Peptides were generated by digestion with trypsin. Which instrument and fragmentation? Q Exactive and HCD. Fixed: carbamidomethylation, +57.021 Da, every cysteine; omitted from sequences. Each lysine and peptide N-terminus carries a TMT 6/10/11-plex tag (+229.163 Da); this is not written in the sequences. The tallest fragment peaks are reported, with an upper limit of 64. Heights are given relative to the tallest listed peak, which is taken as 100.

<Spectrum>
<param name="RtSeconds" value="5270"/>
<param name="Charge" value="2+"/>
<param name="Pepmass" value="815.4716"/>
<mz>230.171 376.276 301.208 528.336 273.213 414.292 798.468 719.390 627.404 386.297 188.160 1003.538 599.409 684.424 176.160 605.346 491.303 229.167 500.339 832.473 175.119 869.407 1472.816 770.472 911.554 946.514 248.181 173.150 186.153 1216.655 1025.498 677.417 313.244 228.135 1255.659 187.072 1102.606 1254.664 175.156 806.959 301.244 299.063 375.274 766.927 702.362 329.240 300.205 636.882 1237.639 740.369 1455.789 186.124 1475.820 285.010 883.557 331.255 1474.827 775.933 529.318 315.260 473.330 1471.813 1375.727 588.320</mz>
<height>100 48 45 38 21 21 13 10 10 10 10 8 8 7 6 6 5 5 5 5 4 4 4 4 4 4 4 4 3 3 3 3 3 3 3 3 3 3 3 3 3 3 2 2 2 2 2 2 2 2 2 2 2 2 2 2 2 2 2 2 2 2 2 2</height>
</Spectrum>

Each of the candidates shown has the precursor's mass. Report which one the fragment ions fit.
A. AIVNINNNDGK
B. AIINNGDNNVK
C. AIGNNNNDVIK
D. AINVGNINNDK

Best fit: D
In terms of matched b and y ions, the counts are 7 for A, 5 for B, 5 for C and 17 for D.

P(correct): 0.99
Peak annotations:
228.135	int. IN
230.171	tag ion
273.213	a_1
301.208	b_1
376.276	y_1
386.297	a_2
414.292	b_2
491.303	y_2
500.339	a_3
528.336	b_3
588.320	y_3-NH3
599.409	a_4
605.346	y_3
627.404	b_4
684.424	b_5
702.362	y_4-NH3
719.390	y_4
770.472	a_6
798.468	b_6
806.959	parent-NH3++
832.473	y_5
883.557	a_7
911.554	b_7
946.514	y_6
1003.538	y_7
1102.606	y_8
1216.655	y_9
1237.639	b_10-NH3
1254.664	b_10
1255.659	b_10 isotope